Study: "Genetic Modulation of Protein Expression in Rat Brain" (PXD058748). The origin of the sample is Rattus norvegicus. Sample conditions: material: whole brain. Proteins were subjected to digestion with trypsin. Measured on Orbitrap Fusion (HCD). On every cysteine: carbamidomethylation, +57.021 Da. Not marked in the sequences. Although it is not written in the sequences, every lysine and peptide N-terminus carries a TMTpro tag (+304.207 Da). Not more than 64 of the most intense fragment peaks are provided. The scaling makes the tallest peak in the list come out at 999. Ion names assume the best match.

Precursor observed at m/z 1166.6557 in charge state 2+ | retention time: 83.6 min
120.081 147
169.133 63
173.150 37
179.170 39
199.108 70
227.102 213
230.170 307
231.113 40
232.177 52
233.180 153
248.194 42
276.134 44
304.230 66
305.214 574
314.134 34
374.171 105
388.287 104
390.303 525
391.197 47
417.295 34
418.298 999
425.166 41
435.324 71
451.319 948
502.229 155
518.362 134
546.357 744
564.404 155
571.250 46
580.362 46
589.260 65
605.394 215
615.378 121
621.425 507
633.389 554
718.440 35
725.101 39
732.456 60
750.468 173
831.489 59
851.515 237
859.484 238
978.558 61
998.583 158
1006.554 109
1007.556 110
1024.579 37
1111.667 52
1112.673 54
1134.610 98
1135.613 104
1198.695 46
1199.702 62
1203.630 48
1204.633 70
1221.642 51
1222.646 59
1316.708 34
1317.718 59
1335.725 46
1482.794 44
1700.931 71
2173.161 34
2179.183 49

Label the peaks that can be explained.
  120.081 Imm-F
  199.108 int PE-CO
  227.102 int PE
  276.134 int FQ
  305.214 cleaved tag
  314.134 int SPE
  374.171 int PEF
  390.303 a1
  418.298 b1
  451.319 y1
  502.229 int PEFQ
  518.362 a2
  546.357 b2
  564.404 y2
  589.260 int PEFQS
  605.394 a3
  615.378 b3-H2O
  621.425 y3
  633.389 b3
  732.456 y4-H2O
  750.468 y4
  831.489 a5
  851.515 y5
  859.484 b5
  978.558 a6
  998.583 y6
  1006.554 b6
  1007.556 b6 13C
  1111.667 y7
  1112.673 y7 13C
  1134.610 b7
  1135.613 b7 13C
  1198.695 y8
  1199.702 y8 13C
  1203.630 b8-H2O
  1204.633 b8-H2O 13C
  1221.642 b8
  1222.646 b8 13C
  1316.708 b9-H2O

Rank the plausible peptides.
LQSPEFQSLFTEGLK, confident

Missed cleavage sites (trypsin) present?
None.

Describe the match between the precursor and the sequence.
Referenced to the computed m/z of 1166.6558, the error is -0.1 ppm.

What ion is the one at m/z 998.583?
Ion y6 is the peak at m/z 998.583: the last 6 residues (FTEGLK), charge 1+.

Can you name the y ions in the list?
y1, y2, y3, y4, y5, y6, y7 and y8.